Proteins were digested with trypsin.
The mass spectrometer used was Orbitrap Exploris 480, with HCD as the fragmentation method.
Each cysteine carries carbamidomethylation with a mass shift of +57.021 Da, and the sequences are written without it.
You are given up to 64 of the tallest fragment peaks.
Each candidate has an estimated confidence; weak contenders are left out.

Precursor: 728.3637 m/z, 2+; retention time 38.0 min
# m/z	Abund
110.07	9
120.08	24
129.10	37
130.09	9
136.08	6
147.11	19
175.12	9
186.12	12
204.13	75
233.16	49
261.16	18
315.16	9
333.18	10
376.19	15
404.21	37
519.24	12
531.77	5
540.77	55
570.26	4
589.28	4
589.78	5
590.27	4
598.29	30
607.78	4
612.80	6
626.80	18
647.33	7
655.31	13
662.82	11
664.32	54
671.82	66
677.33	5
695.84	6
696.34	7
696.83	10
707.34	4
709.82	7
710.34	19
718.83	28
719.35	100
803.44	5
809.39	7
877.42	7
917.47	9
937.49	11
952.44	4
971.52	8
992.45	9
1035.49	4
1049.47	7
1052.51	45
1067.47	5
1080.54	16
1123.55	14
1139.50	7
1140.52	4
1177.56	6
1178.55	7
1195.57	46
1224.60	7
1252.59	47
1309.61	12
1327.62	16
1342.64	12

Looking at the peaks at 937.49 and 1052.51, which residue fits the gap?
Measured gap 115.02 versus residue mass 115.03: a match to aspartate (D).

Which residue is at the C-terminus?
Lysine, symbol K.

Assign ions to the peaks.
mz,ion
120.08,Imm-F
129.10,y1-H2O
130.09,y1-NH3
136.08,Imm-Y
147.11,y1
186.12,y2-H2O
204.13,y2
233.16,a2
261.16,b2
315.16,y3-H2O
333.18,y3
376.19,b3
404.21,y4
519.24,y5
531.77,y9-H2O^2
540.77,y9^2
589.28,y10-H2O^2
589.78,y10-NH3^2
598.29,y10^2
626.80,b10^2
647.33,y6
655.31,b11^2
662.82,y11-H2O^2
671.82,y11^2
719.35,prec-H2O^2
803.44,y7
809.39,b6
917.47,y8
937.49,b7
1035.49,b8-NH3
1052.51,b8
1080.54,y9
1123.55,b9
1177.56,y10-H2O
1178.55,y10-NH3
1195.57,y10
1224.60,a10
1252.59,b10
1309.61,b11
1342.64,y11

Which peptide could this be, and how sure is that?
IFDYNRKDAEGK
Assignment confidence: 99%

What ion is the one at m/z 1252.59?
The m/z 1252.59 peak is b10, meaning the first 10 residues (IFDYNRKDAE), charge 1+.

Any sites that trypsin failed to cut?
Count: 2. Location: after R6 and K7.